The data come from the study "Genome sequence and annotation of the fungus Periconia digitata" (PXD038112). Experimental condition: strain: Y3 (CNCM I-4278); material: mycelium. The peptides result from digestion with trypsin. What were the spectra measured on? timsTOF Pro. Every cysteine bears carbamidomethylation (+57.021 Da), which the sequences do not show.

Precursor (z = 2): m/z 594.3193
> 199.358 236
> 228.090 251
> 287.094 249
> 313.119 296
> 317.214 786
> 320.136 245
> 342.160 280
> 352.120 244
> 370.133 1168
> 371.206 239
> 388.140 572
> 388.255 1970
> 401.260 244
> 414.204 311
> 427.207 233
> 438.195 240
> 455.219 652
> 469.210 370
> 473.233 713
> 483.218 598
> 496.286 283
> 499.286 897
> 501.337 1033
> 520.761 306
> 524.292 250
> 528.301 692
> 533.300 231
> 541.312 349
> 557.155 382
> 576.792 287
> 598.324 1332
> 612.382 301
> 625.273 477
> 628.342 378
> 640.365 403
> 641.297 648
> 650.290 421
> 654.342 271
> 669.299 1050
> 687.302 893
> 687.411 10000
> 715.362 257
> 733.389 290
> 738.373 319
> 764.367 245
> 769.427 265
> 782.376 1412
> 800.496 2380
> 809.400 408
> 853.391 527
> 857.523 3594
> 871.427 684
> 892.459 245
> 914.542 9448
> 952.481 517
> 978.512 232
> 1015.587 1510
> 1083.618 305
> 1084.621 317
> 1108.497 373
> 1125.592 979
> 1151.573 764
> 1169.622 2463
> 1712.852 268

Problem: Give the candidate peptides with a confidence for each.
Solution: DGTGGIWIAVAK, confident

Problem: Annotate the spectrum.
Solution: 687.411 = y6, 914.542 = y9, 857.523 = y8, 800.496 = y7, 388.255 = y4, 1015.587 = y10, 782.376 = b8-H2O, 370.133 = b5-H2O, 669.299 = b7-H2O, 501.337 = y5, 499.286 = y10-H2O²⁺, 687.302 = b7, 317.214 = y3, 528.301 = y11-NH3²⁺, 871.427 = b9, 483.218 = b6-H2O, 388.140 = b5, 952.481 = b10-H2O, 313.119 = b4-H2O, 371.206 = WIA internal

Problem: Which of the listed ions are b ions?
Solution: b5, b7 and b9.

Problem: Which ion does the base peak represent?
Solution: The ion y6 gives the peak at m/z 687.411; it corresponds to the last 6 residues (WIAVAK), charge 1+.

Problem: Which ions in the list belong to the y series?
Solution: y3, y4, y5, y6, y7, y8, y9 and y10.

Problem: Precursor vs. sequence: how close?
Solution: Theory gives m/z 594.3246; the error is then -8.9 ppm.